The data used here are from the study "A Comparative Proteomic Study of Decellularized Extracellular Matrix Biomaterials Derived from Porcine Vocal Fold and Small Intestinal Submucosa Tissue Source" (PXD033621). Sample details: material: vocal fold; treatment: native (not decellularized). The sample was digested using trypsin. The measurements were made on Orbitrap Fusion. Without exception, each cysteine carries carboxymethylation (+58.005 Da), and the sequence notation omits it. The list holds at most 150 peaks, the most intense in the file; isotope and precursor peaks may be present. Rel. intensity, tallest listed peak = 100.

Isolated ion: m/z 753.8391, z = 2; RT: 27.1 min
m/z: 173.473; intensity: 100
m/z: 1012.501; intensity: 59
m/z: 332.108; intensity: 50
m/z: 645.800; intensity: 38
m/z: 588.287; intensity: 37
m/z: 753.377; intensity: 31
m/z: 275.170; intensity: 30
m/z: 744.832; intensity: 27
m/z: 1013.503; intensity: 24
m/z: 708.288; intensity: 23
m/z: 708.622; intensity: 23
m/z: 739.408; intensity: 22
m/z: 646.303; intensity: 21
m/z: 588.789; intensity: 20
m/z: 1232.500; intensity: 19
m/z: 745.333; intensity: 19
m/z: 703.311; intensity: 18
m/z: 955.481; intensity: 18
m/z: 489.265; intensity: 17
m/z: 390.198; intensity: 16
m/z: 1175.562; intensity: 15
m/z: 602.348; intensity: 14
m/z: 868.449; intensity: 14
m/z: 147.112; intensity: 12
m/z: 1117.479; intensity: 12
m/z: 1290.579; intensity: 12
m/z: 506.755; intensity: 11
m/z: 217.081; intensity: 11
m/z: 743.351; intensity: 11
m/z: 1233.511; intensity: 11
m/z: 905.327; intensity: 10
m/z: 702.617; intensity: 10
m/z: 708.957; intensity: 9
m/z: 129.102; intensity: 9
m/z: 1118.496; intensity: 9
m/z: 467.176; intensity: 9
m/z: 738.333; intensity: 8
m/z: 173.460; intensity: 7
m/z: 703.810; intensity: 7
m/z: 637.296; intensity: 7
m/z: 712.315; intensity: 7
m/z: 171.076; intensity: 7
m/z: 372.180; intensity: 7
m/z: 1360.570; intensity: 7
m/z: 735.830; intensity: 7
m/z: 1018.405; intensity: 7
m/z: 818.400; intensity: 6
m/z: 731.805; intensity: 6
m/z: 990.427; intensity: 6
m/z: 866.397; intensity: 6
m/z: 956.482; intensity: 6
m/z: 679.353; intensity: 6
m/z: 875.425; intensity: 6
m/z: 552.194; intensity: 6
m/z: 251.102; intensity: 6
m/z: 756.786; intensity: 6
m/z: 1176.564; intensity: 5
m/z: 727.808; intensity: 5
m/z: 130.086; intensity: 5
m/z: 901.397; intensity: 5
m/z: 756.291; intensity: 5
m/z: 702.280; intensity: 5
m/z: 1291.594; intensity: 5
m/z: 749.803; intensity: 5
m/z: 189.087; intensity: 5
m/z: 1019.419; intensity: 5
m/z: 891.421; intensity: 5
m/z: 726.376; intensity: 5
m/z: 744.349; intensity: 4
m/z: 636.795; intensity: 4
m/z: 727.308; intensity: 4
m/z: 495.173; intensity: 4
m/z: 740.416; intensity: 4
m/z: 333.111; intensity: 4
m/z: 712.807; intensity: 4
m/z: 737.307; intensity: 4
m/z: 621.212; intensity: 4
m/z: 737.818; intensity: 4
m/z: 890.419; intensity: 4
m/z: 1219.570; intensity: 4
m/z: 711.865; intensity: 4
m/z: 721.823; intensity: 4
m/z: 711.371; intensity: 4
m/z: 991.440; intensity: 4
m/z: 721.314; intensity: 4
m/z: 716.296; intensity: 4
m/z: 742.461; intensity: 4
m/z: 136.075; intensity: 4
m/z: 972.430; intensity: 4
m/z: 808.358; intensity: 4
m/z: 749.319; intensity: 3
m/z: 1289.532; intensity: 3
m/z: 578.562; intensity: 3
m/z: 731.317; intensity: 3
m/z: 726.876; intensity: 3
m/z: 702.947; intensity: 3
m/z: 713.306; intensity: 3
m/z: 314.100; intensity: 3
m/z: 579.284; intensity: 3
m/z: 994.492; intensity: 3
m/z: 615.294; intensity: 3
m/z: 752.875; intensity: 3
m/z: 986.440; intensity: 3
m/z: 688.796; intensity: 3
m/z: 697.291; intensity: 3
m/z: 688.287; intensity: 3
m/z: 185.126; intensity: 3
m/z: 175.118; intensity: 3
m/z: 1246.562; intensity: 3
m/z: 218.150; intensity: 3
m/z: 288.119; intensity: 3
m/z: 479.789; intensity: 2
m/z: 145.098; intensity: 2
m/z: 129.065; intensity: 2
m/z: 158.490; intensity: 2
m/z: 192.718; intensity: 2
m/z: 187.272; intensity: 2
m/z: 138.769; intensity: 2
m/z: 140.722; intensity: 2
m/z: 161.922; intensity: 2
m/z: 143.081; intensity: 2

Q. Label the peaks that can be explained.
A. y1 +K (147.112); y2 +A (218.150); y3 +G (275.170); y4 +D (390.198); y5 +V (489.265); y6 +L (602.348); y7 +H (739.408); y8 +E (868.449); y9 +S (955.481); y10 +G (1012.501); y10++ (506.755); y11 +Y (1175.562); y11++ (588.287); y12 +D (1290.579); y12++ (645.800); y13++ +D (703.311); b2 +TD (217.081); b3 +D (332.108); b4 +Y (495.173); b5 +G (552.194); b8 +SEH (905.327); b9 +L (1018.405); b10 +V (1117.479); b11 +D (1232.500); b12 +G (1289.532); b13 +A (1360.570); y1-H2O (129.102); y1-NH3 (130.086); y10-H2O (994.492); y11-H2O++ (579.284); y12-H2O++ (636.795); b3-H2O (314.100); b6-H2O (621.212); a2 (189.087); a4 (467.176); precursor-H2O++ (744.832); internal GA (129.065); imm(Y) (136.075); b3 13C (333.111); y11++ 13C (588.789); y12++ 13C (646.303); y13++ 13C (703.810); y7 13C (740.416); precursor-H2O++ 13C (745.333); y9 13C (956.482); y10 13C (1013.503); y11 13C (1176.564); b11 13C (1233.511); y12 13C (1291.594)

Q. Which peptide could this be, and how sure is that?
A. TDDYGSEHLVDGAK [99%]

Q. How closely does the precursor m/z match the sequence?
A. Against the calculated m/z of 753.8390, the error is +0.2 ppm.

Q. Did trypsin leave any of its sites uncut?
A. Zero missed sites.

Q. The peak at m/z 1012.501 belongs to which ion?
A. m/z: 1012.501 | Ion: y10 | Description: the last 10 residues (GSEHLVDGAK), charge 1+

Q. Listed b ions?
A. b2, b3, b4, b5, b8, b9, b10, b11, b12 and b13.